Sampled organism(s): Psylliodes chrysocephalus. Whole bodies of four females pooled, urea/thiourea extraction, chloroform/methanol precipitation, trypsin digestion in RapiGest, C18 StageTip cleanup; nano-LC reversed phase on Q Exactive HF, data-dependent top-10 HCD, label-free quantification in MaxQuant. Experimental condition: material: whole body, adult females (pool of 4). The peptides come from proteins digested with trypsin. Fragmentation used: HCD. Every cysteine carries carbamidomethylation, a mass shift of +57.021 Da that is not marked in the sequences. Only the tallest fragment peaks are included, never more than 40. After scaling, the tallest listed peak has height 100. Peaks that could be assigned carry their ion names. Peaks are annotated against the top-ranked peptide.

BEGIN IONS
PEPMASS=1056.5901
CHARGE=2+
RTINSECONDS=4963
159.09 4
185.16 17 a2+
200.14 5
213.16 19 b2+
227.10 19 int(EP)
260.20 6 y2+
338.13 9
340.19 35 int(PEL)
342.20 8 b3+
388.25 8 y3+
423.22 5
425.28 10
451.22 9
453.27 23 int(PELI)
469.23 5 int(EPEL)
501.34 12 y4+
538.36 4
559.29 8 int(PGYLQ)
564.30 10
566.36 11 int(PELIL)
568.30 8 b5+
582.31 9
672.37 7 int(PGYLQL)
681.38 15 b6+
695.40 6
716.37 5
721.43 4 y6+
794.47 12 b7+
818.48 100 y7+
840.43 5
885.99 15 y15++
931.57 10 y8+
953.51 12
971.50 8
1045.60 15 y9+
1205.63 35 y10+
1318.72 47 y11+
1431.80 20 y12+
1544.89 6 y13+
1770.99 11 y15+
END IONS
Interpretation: LVEPELILCNIPGYLQLK
Probability correct: 99%
Other possibilities: none found
Modified residues: only the fixed ones | Mass error: -2.1 ppm | Matched intensity: 83% | Backbone bonds with an ion: 13 of 17 | Taxon: Psylliodes chrysocephalus | Measured neutral mass: 2111.166 Da